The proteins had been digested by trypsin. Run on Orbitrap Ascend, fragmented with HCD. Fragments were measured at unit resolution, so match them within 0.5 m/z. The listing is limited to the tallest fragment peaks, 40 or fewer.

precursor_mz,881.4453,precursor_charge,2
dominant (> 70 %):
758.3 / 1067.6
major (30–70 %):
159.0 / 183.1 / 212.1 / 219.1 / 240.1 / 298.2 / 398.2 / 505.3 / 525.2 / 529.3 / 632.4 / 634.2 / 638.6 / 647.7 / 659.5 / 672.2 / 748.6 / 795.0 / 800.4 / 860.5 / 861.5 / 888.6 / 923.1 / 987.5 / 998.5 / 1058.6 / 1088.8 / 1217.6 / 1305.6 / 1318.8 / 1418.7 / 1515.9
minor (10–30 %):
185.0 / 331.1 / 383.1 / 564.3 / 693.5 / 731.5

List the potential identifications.
VFPLSC(+57.02)AVQQYAWGK(+8.01) (0.99)

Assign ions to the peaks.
{"imm. W": 159.0, "y2": 212.1, "a2": 219.1, "y3": 398.2, "y5": 632.4, "y13^2": 758.3, "y7": 888.6, "y8": 987.5, "y9": 1058.6, "y11": 1305.6, "y12": 1418.7, "y13": 1515.9}

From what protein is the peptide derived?
Mannose-6-phosphate isomerase (MPI, P34949), residues 6 to 20.